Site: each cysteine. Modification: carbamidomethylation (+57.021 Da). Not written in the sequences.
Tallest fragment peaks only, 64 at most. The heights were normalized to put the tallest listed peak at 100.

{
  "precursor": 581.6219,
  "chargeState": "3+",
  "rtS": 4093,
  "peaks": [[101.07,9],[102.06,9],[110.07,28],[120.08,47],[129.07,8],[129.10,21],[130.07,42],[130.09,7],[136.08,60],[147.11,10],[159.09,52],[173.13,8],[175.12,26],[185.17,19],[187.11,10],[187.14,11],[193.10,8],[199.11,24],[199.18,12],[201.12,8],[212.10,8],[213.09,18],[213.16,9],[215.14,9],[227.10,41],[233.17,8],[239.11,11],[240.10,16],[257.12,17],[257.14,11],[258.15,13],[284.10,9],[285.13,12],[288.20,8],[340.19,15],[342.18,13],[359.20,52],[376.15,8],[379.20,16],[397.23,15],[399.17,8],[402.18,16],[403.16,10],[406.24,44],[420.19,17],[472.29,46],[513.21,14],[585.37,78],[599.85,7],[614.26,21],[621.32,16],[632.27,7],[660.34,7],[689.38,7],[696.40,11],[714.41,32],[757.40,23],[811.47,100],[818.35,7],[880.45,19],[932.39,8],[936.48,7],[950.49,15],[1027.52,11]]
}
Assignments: 175.12 is y1, 359.20 is y3, 472.29 is y4, 585.37 is y5, 714.41 is y6, 811.47 is y7, 406.24 is y7 2+, 257.12 is b2, 420.19 is b3, 632.27 is b5, 818.35 is b6, 932.39 is b7, 342.18 is y3-NH3, 696.40 is y6-H2O, 397.23 is y7-H2O 2+, 239.11 is b2-H2O, 240.10 is b2-NH3, 402.18 is b3-H2O, 403.16 is b3-NH3, 614.26 is b5-H2O, 101.07 is a1, 199.11 is internal PE-CO, 212.10 is internal NP, 213.09 is internal PD, 227.10 is internal PE, 340.19 is internal PEI, 376.15 is internal YPD, 399.17 is internal PDW, 513.21 is internal PDWN, 102.06 is immonium E, 136.08 is immonium Y, 159.09 is immonium W
Candidates:
1) QQYPDWNPEILPSR, 99%
Mods: none | Monoisotopic mass: 1741.8424 Da | Error: +0.9 ppm | Backbone bonds with an ion: 10 of 13

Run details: The sample was sourced from Homo sapiens. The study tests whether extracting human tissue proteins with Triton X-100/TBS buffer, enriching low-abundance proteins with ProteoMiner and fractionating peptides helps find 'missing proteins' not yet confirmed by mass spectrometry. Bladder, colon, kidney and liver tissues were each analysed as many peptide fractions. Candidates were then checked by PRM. Experimental condition: material: kidney tissue; method: LC-MS/MS, Q Exactive HF. Protease for the digest: trypsin. Fragmentation technique: HCD.